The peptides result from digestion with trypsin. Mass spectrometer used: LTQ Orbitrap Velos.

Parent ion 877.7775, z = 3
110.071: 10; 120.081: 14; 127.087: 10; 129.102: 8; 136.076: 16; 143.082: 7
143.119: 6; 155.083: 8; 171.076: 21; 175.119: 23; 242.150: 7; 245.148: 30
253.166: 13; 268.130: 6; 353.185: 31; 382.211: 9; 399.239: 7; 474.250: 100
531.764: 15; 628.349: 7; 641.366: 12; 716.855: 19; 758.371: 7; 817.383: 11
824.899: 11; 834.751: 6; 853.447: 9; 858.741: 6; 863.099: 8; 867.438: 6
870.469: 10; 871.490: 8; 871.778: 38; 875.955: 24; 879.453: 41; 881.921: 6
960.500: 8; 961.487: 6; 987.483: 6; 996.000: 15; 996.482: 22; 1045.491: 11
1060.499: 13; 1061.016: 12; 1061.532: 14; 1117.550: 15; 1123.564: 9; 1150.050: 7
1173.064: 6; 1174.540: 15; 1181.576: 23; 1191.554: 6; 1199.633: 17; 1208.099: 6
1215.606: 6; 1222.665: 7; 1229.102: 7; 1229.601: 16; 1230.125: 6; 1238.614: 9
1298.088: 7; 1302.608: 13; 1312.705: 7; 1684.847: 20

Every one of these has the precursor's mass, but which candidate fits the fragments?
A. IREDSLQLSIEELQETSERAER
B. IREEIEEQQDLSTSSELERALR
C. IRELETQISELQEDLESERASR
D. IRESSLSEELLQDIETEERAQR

C
b and y ions that find a matching peak: 4 for A, 6 for B, 18 for C and 4 for D.

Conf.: very high
Fragment ions:
127.087 b2-NH3(2+)
175.119 y1
242.150 internal QI
245.148 y4(2+)
253.166 b2-NH3
353.185 y6(2+)
382.211 b3-NH3
399.239 b3
474.250 y8(2+)
531.764 y9(2+)
641.366 b5
716.855 y12(2+)
817.383 y7-NH3
824.899 y14(2+)
853.447 b7-NH3
870.469 b7
871.778 p-H2O(3+)
987.483 y17-NH3(2+)
996.000 y17(2+)
1045.491 y9-NH3
1060.499 y18(2+)
1173.064 y20-NH3(2+)
1174.540 y10-NH3
1181.576 y20(2+)
1191.554 y10
1199.633 b10
1229.102 b21(2+)
1229.601 b21(2+) 13C
1302.608 y11-NH3
1312.705 b11
1684.847 b14